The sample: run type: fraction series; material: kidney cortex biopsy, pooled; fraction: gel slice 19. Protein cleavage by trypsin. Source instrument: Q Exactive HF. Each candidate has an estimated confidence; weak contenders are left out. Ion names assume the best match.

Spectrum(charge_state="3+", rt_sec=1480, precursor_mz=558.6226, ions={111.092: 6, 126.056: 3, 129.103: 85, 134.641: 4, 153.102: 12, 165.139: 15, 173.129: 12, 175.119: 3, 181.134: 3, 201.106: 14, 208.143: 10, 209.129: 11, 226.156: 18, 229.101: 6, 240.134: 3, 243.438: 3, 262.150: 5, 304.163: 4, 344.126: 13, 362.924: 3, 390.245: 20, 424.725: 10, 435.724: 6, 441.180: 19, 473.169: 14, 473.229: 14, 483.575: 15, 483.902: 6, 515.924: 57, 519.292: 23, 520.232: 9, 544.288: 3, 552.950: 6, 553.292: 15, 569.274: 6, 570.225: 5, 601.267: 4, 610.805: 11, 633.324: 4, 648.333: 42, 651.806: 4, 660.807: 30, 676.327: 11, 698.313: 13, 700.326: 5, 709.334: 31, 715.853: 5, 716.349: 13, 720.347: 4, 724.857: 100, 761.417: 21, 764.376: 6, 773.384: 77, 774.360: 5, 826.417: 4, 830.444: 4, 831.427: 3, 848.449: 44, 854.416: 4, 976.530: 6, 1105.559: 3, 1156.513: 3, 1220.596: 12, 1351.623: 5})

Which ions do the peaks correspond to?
{"y3+": 390.245, "y4+": 519.292, "y5+": 648.333, "y6+": 761.417, "y7+": 848.449, "y7++": 424.725, "y8+": 976.530, "y9++": 553.292, "y10+": 1220.596, "y10++": 610.805, "y11++": 676.327, "y12++": 724.857, "y12+++": 483.575, "y13++": 773.384, "y13+++": 515.924, "b2+": 226.156, "b5+": 569.274, "b6+": 698.313, "b7+": 826.417, "b13++": 764.376, "y1-H2O+": 129.103, "y7-H2O+": 830.444, "y7-NH3+": 831.427, "y9-H2O++": 544.288, "y12-H2O++": 715.853, "y12-NH3++": 716.349, "b2-H2O+": 208.143, "b2-NH3+": 209.129, "b3-H2O++": 153.102, "prec-NH3+++": 552.950, "internal PM-CO": 201.106, "internal PM": 229.101, "internal PMD": 344.126, "internal PPMD": 441.180, "internal PMDE": 473.169, "internal PPMDE": 570.225, "internal PMDEK": 601.267}

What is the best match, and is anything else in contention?
KPPMDEKSLEESRK
Posterior probability: 0.99